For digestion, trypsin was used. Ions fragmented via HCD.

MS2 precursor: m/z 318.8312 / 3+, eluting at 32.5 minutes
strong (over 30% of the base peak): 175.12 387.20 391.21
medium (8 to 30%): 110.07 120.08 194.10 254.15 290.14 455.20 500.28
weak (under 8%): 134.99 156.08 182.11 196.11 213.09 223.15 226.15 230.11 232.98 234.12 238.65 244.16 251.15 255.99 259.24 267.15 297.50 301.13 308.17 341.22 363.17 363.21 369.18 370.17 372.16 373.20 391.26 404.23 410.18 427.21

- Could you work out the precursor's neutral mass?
  953.472 Da, the result of (m/z minus 1.00728) times 3.

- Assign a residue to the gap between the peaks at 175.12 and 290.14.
  The spacing of 115.02 matches aspartate (D), whose residue mass is 115.03.

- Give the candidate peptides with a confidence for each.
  {"M(ox)GIHIPDR": "99%"}

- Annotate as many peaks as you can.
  {"Imm-H": 110.07, "y1": 175.12, "y3++": 194.10, "PD internal": 213.09, "IH-CO internal": 223.15, "IH internal": 251.15, "b3-CH4SO": 254.15, "y2": 290.14, "precursor-CH4SO+++": 297.50, "GIH internal": 308.17, "y3-H2O": 369.18, "y3-NH3": 370.17, "y3": 387.20, "b4-CH4SO": 391.21, "y7++": 404.23, "a4": 427.21, "b4": 455.20, "y4": 500.28}

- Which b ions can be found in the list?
  b4.

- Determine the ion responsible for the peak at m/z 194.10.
  The ion observed at m/z 194.10 is y3++. It represents the last 3 residues (PDR), charge 2+.

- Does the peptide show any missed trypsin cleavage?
  It has none.

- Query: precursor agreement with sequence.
  The deviation from the calculated m/z of 318.8324 is -3.7 ppm.